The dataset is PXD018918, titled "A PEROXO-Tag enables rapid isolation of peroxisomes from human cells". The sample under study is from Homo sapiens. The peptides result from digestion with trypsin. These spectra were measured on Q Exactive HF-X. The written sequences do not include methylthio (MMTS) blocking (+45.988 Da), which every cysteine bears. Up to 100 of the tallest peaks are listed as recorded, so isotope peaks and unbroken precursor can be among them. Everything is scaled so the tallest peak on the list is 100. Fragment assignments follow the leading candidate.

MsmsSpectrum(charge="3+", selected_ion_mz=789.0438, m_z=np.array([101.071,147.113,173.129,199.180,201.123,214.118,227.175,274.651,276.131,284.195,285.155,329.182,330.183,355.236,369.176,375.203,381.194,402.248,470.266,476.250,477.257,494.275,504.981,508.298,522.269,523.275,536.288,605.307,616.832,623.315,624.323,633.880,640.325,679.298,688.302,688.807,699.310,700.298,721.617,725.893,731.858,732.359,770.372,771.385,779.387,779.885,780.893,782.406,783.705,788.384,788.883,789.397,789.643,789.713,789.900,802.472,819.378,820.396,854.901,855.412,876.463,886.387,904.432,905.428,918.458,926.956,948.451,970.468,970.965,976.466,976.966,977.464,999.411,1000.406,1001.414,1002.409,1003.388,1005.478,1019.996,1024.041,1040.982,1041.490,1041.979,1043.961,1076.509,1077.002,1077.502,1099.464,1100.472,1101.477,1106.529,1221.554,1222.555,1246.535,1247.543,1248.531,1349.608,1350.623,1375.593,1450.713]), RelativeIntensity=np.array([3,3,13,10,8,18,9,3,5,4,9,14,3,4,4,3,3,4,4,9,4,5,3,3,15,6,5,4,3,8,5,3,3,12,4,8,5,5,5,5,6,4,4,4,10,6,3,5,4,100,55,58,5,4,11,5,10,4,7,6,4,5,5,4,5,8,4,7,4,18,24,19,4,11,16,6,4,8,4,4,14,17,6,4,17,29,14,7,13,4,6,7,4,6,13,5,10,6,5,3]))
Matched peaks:
y1 +K: 147.113
y15++: 854.901
y16++ +V: 904.432
y18++ +GS: 976.466
y19++ +E: 1040.982
y20++ +A: 1076.509
b2 +VN: 214.118
b3 +A: 285.155
imm Q: 101.071
y18++ isotope: 976.966
y18++ 2nd isotope: 977.464
y19++ isotope: 1041.490
y20++ isotope: 1077.002
y20++ 2nd isotope: 1077.502
Candidates: {"VNAEGSVDSVFSQVCTHLDALK": 0.90}
Modifications: only the fixed ones
Theoretical neutral mass: 2364.1090 Da
Matched intensity: 22%
Backbone bonds with an ion: 6 of 21
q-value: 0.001
Protein: Adenylate kinase isoenzyme 1 (AK1, P00568)
Position in protein: 173-194
Measured neutral mass: 2364.110 Da